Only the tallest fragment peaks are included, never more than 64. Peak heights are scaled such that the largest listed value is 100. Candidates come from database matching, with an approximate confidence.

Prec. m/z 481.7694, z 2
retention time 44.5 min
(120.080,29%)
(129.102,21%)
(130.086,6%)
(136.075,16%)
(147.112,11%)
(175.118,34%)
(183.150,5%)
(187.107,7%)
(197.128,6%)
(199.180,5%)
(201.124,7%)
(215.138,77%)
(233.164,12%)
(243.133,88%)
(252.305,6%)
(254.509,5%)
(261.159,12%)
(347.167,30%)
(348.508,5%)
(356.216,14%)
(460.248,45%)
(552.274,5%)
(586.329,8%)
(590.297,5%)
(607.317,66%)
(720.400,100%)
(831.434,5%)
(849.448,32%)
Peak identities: 175.118 y1 | 347.167 y3 | 460.248 y4 | 607.317 y5 | 720.400 y6 | 849.448 y7 | 243.133 b2 | 356.216 b3 | 831.434 y7-H2O | 215.138 a2 | 233.164 int LF-CO | 261.159 int LF | 120.080 imm F
ID: LELFIGDR
Probability correct: 0.99
Could also be: none
Molecular formula: C44H71N11O13
Theoretical neutral mass: 961.5233 Da
Mass error: +1.0 ppm
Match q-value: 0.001

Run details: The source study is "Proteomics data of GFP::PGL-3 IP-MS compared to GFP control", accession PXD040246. Biological source: Caenorhabditis elegans. Conditions of this sample: material: embryos; treatment: heat stress (26 °C); extract: GFP-Trap immunoprecipitation. Enzyme used for proteolysis: trypsin. The fragmentation method was HCD, and the measurements were made on Orbitrap Exploris 480.